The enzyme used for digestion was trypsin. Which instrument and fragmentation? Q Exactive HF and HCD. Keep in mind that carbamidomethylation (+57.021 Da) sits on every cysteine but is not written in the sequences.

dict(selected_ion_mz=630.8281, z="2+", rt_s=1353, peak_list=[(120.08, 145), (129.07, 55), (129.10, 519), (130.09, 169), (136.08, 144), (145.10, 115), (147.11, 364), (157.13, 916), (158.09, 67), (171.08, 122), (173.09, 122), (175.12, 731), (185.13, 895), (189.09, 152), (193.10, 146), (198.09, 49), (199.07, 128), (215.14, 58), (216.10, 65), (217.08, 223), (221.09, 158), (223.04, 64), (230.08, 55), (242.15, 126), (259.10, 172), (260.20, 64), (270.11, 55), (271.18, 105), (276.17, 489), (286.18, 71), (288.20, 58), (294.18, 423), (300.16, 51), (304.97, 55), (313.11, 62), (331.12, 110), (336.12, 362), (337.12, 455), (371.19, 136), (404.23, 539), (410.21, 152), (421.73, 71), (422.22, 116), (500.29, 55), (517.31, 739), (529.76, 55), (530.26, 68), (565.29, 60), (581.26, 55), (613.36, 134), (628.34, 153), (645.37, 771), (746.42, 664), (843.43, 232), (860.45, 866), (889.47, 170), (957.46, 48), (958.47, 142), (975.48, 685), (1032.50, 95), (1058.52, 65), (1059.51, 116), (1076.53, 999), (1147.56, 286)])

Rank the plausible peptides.
LATDNTQLQTR
Assignment confidence: 99%
Other candidates: nothing close

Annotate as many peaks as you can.
145.10 is int. AT-28 | 157.13 is a2 | 158.09 is y1-17 | 173.09 is int. AT | 175.12 is y1 | 185.13 is b2 | 189.09 is int. TD-28 | 198.09 is int. NT-18 | 199.07 is int. TD-18 | 216.10 is int. NT | 217.08 is int. TD | 230.08 is int. DN | 242.15 is int. QL | 276.17 is y2 | 286.18 is b3 | 313.11 is int. TDN-18 | 331.12 is int. TDN | 404.23 is y3 | 421.73 is y7-18(2+) | 422.22 is y7-17(2+) | 500.29 is y4-17 | 517.31 is y4 | 529.76 is y9-18(2+) | 530.26 is y9-17(2+) | 565.29 is y10-18(2+) | 628.34 is y5-17 | 645.37 is y5 | 746.42 is y6 | 843.43 is y7-17 | 860.45 is y7 | 957.46 is y8-18 | 958.47 is y8-17 | 975.48 is y8 | 1058.52 is y9-18 | 1059.51 is y9-17 | 1076.53 is y9 | 1147.56 is y10

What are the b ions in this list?
b2 and b3.

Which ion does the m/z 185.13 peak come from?
Peak m/z 185.13 -> b2: the first 2 residues (LA), charge 1+.